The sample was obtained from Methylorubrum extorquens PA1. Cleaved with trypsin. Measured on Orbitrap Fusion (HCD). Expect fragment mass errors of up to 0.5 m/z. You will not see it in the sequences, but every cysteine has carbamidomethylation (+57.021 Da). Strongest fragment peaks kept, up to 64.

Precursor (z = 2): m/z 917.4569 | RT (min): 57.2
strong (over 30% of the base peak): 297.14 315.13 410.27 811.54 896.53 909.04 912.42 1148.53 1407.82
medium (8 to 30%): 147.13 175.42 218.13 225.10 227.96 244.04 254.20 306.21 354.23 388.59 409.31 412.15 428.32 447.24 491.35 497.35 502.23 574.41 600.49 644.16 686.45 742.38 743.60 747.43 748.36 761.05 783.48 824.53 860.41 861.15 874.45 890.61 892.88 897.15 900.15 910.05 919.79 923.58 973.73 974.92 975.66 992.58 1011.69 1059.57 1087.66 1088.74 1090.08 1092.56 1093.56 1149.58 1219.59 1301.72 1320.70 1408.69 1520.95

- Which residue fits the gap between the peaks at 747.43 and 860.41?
  Subtraction gives 112.98, which matches the residue mass of leucine or isoleucine (L/I) (113.08).

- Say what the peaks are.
  147.13: y1
218.13: y2
574.41: y6
742.38: y8
1087.66: y11
225.10: b2
354.23: b3
747.43: b6
860.41: b7
1092.56: b9

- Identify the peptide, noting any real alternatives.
  HSETYEIMTPASVGLAK
Match probability: 99%

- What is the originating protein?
  2-isopropylmalate synthase (leuA, A0A2N9AQT8), residues 314 to 330.